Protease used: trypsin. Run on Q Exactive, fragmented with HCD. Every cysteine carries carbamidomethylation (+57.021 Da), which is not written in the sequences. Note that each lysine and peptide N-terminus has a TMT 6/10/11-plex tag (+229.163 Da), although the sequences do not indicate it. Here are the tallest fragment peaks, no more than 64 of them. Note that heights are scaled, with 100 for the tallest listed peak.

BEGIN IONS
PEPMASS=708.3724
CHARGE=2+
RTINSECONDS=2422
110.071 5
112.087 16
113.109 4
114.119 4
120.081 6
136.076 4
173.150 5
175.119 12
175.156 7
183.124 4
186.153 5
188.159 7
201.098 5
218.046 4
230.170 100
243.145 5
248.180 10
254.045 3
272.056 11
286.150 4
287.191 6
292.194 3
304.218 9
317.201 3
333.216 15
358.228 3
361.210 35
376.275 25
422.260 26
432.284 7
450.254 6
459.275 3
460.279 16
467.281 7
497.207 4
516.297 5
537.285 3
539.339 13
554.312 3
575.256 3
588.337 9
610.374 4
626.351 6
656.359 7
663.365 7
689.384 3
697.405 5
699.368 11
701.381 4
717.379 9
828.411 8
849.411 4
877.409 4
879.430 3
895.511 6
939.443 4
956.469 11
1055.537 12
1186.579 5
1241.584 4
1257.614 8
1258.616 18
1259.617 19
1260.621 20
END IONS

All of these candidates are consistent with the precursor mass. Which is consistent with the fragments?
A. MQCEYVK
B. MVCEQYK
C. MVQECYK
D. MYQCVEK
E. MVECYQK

C.

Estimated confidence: 99%
Marked peaks: 136.08 -> Imm-Y, 230.17 -> cleaved tag, 333.22 -> a1, 361.21 -> b1, 376.28 -> y1, 432.28 -> a2, 460.28 -> b2, 539.34 -> y2, 588.34 -> b3, 689.38 -> a4, 699.37 -> y3, 717.38 -> b4, 828.41 -> y4, 849.41 -> a5, 877.41 -> b5, 939.44 -> y5-17, 956.47 -> y5, 1055.54 -> y6